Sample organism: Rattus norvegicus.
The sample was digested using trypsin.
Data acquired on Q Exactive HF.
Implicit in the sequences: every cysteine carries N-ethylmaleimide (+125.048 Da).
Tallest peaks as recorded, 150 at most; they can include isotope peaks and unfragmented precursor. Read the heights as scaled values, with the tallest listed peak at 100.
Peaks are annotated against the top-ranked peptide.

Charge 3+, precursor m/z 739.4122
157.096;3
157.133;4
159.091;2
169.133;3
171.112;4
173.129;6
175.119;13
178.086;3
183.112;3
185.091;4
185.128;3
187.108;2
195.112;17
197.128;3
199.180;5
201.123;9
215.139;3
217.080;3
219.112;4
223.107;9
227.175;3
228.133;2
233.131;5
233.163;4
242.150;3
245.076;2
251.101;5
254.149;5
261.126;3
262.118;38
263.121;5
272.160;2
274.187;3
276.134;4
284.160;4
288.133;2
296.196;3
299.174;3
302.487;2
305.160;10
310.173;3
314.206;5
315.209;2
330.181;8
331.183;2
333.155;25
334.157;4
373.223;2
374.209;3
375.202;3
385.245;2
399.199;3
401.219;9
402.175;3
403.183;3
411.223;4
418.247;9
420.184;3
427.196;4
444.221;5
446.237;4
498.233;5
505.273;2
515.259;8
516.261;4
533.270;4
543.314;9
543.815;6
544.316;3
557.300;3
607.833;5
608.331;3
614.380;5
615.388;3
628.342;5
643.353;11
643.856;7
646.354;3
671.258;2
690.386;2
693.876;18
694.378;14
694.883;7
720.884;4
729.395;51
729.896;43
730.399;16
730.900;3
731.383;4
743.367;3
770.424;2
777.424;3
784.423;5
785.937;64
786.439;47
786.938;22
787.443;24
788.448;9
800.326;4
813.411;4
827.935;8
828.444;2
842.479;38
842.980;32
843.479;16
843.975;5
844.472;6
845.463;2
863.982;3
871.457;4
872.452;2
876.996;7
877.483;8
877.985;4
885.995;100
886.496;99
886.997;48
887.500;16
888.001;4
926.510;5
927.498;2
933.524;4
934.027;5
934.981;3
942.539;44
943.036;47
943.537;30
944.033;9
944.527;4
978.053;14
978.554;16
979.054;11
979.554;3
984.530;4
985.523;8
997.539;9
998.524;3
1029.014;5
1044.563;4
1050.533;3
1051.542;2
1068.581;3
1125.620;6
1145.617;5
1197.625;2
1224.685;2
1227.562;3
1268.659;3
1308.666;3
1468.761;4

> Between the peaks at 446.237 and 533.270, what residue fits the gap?
Between the peaks lies a gap of 87.033, matching serine (S), for which the residue mass is 87.032.

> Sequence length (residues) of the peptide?
The peptide has 22 residues.

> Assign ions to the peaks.
175.119 is y1 +R, 690.386 is y6, 543.314 is y10++, 607.833 is y11++ +E, 643.353 is y12++ +A, 693.876 is y13++ +T, 729.395 is y14++ +A, 785.937 is y15++ +L, 842.479 is y16++ +L, 885.995 is y17++ +S, 942.539 is y18++ +L, 978.053 is y19++ +A, 262.118 is b3 +GGF, 333.155 is b4 +A, 446.237 is b5 +L, 533.270 is b6 +S, 646.354 is b7 +L, 770.424 is y7-NH3, 926.510 is y8-NH3, 1197.625 is y11-NH3, 720.884 is y14-NH3++, 777.424 is y15-NH3++, 876.996 is y17-H2O++, 877.483 is y17-NH3++, 933.524 is y18-H2O++, 934.027 is y18-NH3++, 515.259 is b6-H2O, 628.342 is b7-H2O, 305.160 is a4, 418.247 is a5, 505.273 is a6, 157.133 is internal AL-CO, 171.112 is internal GL, 173.129 is internal LS-CO, 183.112 is internal LS-H2O, 185.128 is internal AL, 195.112 is internal PP, 199.180 is internal LL-CO, 201.123 is internal LS, 219.112 is internal FA, 227.175 is internal LL, 254.149 is internal ALS-H2O, 272.160 is internal ALS, 276.134 is internal GFA, 296.196 is internal LSL-H2O, 314.206 is internal LSL, 385.245 is internal ALSL, 263.121 is b3 M+1, 315.209 is internal LSL M+1, 334.157 is b4 M+1, 516.261 is b6-H2O M+1, 543.815 is y10++ M+1, 544.316 is y10++ M+2, 608.331 is y11++ M+1, 643.856 is y12++ M+1, 694.378 is y13++ M+1, 694.883 is y13++ M+2, 729.896 is y14++ M+1, 730.399 is y14++ M+2, 730.900 is y14++ M+3, 786.439 is y15++ M+1, 786.938 is y15++ M+2, 787.443 is y15++ M+3, 842.980 is y16++ M+1, 843.479 is y16++ M+2, 843.975 is y16++ M+3, 877.985 is y17-NH3++ M+1, 886.496 is y17++ M+1, 886.997 is y17++ M+2, 887.500 is y17++ M+3, 943.036 is y18++ M+1, 943.537 is y18++ M+2, 944.033 is y18++ M+3, 978.554 is y19++ M+1, 979.054 is y19++ M+2, 979.554 is y19++ M+3

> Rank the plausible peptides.
GGFALSLLATAEAARPPGLFTR
Match probability: 99%

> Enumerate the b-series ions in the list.
b3, b4, b5, b6 and b7.